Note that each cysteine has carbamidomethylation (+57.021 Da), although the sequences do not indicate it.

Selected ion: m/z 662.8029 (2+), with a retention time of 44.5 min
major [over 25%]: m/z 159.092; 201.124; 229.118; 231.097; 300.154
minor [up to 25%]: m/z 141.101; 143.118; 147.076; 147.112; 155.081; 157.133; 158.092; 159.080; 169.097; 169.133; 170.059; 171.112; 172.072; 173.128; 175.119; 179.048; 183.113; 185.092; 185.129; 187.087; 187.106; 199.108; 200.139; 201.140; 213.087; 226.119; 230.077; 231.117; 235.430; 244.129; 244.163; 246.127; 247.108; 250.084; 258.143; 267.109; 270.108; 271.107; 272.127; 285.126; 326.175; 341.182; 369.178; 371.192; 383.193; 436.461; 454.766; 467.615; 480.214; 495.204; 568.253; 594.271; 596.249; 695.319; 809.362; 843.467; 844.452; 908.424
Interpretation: TPMHEVNVWPD
Chance of being right: 0.99
Mods: none
Monoisotopic mass: 1323.5918 Da
Matched intensity: 34%
Bond coverage: 6 of 10
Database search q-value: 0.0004
From protein: Isopenicillin N synthase (MMYC01_200574, A0A175WGJ3)
Residues: 121-131
Residues whose order the peaks leave open: T1-P2, M3-E5, P10-D11
Fragment assignments:
immonium W 159.09
a2 171.11
b2 199.11
y2-H2O 213.09
y2 231.10
int. PMHE 495.20
a5 568.25
int. PMHEV 594.27
b5 596.25
b6 695.32
b7 809.36
b8 908.42

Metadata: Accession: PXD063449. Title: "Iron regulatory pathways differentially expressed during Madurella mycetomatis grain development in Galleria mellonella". Sample species: Madurella mycetomatis. Recorded for this sample: strain: MM55; material: mycelia; treatment: iron limitation; time: 7 days; medium: iron-deplete yeast nitrogen base with glucose and glutamine, pH 6.5; extract: SDS lysate, FASP tryptic digest. Digestion: trypsin. Instrument: Q Exactive, HCD.